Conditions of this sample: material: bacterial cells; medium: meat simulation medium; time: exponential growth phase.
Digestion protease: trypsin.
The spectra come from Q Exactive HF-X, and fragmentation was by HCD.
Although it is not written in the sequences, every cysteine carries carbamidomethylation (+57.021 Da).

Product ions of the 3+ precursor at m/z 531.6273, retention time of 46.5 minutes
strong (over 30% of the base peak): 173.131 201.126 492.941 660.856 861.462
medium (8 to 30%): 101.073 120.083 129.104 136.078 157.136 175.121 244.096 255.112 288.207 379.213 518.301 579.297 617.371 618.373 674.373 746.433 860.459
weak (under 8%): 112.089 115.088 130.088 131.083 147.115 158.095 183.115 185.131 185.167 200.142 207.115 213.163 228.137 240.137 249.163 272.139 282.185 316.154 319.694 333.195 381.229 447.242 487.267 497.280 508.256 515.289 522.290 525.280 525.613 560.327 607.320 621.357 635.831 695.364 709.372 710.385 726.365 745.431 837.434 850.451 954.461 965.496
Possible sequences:
1. EKGTVIGAYNLNWK: high, 90%
Modified residues: none
Elemental formula: C73H113N19O21
Mass error: +15.2 ppm
Backbone bonds with an ion: 8 of 13
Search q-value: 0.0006
Source protein: Glucokinase (RAK27_06255, A0AAW9JSJ6)
Taxon: Carnobacterium maltaromaticum
Precursor neutral mass: 1591.860 Da
Residues whose order the peaks leave open: E1-V5, G7-A8
Assigned peaks:
* 129.104 = y1-H2O+
* 130.088 = y1-NH3+
* 136.078 = Y immonium
* 147.115 = y1+
* 240.137 = b2-H2O+
* 333.195 = y2+
* 447.242 = y3+
* 497.280 = b5-H2O+
* 515.289 = b5+
* 560.327 = y4+
* 674.373 = y5+
* 837.434 = y6+
* 965.496 = y8+